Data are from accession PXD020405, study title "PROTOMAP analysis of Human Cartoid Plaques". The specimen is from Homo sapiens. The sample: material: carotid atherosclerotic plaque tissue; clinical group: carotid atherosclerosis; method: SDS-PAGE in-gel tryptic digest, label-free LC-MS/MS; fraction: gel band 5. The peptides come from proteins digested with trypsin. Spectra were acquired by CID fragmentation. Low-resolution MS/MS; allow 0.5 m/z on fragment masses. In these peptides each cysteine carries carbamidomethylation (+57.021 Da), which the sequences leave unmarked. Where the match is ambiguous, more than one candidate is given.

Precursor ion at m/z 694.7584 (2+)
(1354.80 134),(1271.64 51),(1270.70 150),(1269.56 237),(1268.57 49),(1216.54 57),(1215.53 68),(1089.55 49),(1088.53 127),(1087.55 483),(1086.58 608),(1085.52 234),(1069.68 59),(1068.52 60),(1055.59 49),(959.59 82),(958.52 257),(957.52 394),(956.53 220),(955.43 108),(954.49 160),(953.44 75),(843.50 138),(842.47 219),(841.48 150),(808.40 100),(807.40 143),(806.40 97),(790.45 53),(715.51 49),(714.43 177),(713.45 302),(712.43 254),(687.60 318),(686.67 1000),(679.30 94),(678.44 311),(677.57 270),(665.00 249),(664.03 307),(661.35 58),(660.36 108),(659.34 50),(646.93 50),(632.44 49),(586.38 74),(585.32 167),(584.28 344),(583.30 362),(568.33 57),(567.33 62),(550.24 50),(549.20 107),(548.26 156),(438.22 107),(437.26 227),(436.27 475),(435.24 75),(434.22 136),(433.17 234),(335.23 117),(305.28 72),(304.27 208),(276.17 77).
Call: CE(me)EDEEFTCR - highly likely, 85%
Elemental formula: C54H81N15O24S2 | Theoretical neutral mass: 1387.5020 Da | Precursor mass error: +0.2 ppm | Intensity explained: 33% | Cleavages seen: 7 of 9 | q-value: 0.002 | Species: Homo sapiens | Observed mass: 1387.502 Da | Residues the ladder does not order: C1-E2, C9-R10
Annotated peaks:
ion	m/z
y2	335.23
y3	436.27
y4	583.30
y5	712.43
y6	841.48
y7	956.53
y8	1085.52
b2	304.27
b3	433.17
b4	548.26
b6	806.40
b7	953.44
y8-NH3	1068.52
b5-H2O	659.34
a2	276.17
precursor-NH3(2+)	686.67